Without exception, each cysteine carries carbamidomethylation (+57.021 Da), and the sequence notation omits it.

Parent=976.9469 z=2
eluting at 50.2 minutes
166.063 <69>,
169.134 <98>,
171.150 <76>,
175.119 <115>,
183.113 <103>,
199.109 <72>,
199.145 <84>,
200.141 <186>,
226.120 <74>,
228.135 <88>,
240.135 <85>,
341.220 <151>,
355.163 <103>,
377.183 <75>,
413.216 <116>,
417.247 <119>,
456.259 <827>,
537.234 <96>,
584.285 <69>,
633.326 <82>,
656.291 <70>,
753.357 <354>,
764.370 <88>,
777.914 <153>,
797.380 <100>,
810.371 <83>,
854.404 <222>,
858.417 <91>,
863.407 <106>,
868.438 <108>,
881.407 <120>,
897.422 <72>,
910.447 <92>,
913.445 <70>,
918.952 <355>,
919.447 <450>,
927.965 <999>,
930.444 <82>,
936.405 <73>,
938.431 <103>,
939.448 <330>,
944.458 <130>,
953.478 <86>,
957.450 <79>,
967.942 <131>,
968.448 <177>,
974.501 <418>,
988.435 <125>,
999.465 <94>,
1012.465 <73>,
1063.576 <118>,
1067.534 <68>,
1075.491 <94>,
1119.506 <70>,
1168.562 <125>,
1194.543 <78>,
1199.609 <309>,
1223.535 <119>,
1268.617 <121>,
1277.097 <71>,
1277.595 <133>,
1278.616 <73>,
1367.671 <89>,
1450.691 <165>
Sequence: EKDDVS[Phospho]PQPLMTDLER
ID confidence: 0.90
Mods: phosphorylation on S6; Formula: C78H130N21O33PS; Calculated monoisotopic mass: 1951.8598 Da; Matched intensity: 30%; Species: Mus musculus; Neutral mass: 1951.879 Da
Interpreted peaks:
parent-H3PO4++	927.965
y8	974.501
y10	1199.609
parent-H2O++ isotope	968.448
parent-H2O++	967.942
y11-H3PO4	1268.617
b8-H3PO4	881.407
y3	417.247
y1	175.119
b3-H2O	355.163
y6	764.370
b2-H2O	240.135
y5	633.326
b6-H3PO4	656.291

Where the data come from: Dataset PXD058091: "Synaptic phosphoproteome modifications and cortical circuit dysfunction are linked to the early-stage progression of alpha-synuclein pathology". Source species: Mus musculus. Recorded for this sample: strain: C57; material: sensorimotor cortex homogenate; treatment: alpha-synuclein preformed fibrils; time: 3 months post-injection; extract: phosphopeptide enrichment (PolyMAC). The digest was prepared with trypsin. Fragmentation: HCD; instrument: Orbitrap Fusion Lumos.